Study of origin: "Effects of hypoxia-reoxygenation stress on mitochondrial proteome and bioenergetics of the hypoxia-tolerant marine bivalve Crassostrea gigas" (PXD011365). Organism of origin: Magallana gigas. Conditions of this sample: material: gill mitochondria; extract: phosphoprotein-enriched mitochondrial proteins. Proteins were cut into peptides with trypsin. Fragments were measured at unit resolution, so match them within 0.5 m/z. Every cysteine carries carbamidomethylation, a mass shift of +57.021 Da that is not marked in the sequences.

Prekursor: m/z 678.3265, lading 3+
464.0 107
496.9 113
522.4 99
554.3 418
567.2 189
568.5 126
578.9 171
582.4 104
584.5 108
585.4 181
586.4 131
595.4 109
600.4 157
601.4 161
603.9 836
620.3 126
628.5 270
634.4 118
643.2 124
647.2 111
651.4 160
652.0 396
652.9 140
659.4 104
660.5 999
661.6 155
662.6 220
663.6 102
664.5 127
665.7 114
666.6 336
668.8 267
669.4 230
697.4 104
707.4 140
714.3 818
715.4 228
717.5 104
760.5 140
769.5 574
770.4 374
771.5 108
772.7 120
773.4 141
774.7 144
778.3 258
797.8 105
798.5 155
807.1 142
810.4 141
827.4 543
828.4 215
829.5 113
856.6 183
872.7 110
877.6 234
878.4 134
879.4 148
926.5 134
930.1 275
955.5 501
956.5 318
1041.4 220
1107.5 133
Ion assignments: {"y4": 600.4, "y5 +N": 714.3, "y6 +L": 827.4, "y7 +V": 926.5, "y8 +D": 1041.4, "b8": 879.4, "b9^2 +L": 496.9, "b10 +D": 1107.5, "b10^2": 554.3, "b11^2 +V": 603.9, "b12^2 +L": 660.5, "b13^2 +N": 717.5, "b15^2 +DY": 856.6, "b16^2 +F": 930.1, "y5 iso1": 715.4, "y6 iso1": 828.4}
Possible identities:
1) DYGKESQALDVLNDYFR, almost certain
PTMs: none | Chemical formula: C90H133N23O31 | Theoretical neutral mass: 2031.9538 Da | Precursor mass error: +1.9 ppm | Cleavages seen: 8 of 16 | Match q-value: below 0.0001 | Measured neutral mass: 2031.958 Da | Stretches of unproven order: D1-A8, D14-Y15